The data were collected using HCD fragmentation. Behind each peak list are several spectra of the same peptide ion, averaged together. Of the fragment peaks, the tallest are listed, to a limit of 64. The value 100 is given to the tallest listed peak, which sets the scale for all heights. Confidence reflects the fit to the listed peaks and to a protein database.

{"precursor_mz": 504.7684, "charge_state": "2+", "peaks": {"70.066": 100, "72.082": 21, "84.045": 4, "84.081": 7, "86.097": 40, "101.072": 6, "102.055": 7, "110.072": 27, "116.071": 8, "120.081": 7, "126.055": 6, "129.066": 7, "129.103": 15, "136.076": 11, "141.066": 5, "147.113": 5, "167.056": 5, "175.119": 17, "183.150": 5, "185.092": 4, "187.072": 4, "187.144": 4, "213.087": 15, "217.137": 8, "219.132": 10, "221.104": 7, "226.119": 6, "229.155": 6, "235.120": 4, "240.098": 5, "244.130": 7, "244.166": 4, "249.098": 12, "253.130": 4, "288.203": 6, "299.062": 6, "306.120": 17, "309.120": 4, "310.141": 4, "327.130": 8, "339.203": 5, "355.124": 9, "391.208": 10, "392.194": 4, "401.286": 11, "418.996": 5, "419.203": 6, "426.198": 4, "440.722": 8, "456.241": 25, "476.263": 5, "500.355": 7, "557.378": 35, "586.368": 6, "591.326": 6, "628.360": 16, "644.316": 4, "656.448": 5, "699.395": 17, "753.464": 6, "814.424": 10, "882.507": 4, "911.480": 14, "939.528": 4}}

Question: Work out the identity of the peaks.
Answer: 70.066 (Imm-P), 84.081 (Imm-K-NH3), 129.103 (y1-H2O), 147.113 (y1), 244.166 (y2), 310.141 (b3), 456.241 (y8²⁺), 628.360 (y5), 699.395 (y6), 814.424 (y7), 911.480 (y8)

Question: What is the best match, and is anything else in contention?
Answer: PPDAPMRPK (secure)

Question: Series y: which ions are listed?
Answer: y1, y2, y5, y6, y7 and y8.

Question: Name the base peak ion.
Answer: mz=70.066; ion=Imm-P; description=the immonium ion of proline